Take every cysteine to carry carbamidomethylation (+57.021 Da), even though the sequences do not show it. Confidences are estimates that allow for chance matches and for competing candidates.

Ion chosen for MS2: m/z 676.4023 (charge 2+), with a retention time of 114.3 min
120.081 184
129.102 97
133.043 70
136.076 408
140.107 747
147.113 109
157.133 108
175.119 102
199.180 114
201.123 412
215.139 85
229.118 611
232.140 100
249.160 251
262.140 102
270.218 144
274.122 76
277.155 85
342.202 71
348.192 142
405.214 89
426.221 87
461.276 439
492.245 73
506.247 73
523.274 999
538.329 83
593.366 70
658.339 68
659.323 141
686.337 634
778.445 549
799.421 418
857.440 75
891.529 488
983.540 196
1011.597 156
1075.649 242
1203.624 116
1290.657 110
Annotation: 147.11 [y1 +K], 593.37 [y5], 778.45 [y7 +GQ], 891.53 [y8 +I], 1075.65 [y9 +K[Propionyl]], 538.33 [y9²⁺], 277.16 [b2 +IY], 461.28 [b3 +K[Propionyl]], 129.10 [y1-H2O], 249.16 [a2], 136.08 [immonium Y]
Top hit: IYK[Propionyl]IGQGYLIK
Posterior probability: 0.90
Mods: propionylation on K3 | Formula: C66H106N14O16 | Mass error: -0.8 ppm | Intensity explained: 31% | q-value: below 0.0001 | Taxon: Homo sapiens | Precursor neutral mass: 1350.790 Da | Order not shown by the fragments: I1-Y2, G5-Q6, G7-I10

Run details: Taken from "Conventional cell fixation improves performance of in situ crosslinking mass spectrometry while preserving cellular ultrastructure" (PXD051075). Species in the dataset: Escherichia coli and Homo sapiens. The sample: strain: A549; material: cells; treatment: 4% formaldehyde fixation; dose: 1 mM labeling reagent; time: 30 min labeling; medium: Ham's F-12K with 10% FBS. The peptides come from proteins digested with trypsin. MS instrument: Orbitrap Eclipse | fragmentation: HCD.